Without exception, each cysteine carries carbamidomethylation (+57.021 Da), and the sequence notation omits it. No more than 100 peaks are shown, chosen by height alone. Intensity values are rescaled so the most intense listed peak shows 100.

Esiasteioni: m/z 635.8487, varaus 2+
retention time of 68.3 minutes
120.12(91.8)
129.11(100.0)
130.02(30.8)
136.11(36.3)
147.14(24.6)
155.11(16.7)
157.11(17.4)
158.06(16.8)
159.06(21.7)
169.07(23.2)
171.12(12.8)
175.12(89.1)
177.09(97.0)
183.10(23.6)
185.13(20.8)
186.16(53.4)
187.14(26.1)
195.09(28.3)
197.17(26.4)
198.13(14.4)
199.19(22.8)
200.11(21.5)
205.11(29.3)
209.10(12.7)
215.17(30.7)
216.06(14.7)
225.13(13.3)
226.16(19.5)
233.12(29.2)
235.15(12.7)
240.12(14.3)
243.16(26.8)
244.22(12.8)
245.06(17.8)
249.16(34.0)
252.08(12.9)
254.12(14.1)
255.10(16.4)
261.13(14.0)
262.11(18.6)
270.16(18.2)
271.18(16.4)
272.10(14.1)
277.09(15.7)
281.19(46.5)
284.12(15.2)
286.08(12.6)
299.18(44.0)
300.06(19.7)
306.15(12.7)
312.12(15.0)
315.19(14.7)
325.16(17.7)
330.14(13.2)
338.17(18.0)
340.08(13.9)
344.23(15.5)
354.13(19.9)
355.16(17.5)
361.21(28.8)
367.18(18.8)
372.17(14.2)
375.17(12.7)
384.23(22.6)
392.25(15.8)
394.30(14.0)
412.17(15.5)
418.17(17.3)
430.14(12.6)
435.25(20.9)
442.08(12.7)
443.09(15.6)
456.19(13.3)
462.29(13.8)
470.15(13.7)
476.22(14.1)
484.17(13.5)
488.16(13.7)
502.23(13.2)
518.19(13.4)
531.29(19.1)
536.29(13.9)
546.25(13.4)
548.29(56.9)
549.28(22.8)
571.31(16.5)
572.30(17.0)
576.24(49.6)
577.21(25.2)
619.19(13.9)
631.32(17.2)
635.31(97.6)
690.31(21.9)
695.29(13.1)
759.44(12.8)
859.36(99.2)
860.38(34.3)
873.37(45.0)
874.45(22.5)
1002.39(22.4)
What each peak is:
175.12,y1 +R
262.11,y2 +S
576.24,y4 +WQ
859.36,y7 +PAD
186.16,b2 +GK
299.18,b3 +L
412.17,b4 +I
695.29,b7 +PAD
157.11,y1-H2O
245.06,y2-NH3
372.17,y3-H2O
169.07,b2-NH3
281.19,b3-H2O
394.30,b4-H2O
384.23,a4
159.06,immonium W
577.21,y4 M+1
860.38,y7 M+1
Match: GKLIPADWQSR [near certain, 99%]
Modified residues: none | Theoretical neutral mass: 1269.6830 Da | Share of listed intensity explained: 25% | Backbone bonds with an ion: 6 of 10 | Protein's organism: Escherichia coli | Precursor neutral mass: 1269.683 Da

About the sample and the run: The sample comes from Escherichia coli. Experimental condition: material: cells. The digesting enzyme was trypsin. Data were collected on Orbitrap Fusion Lumos. Low-resolution MS/MS; allow 0.5 m/z on fragment masses.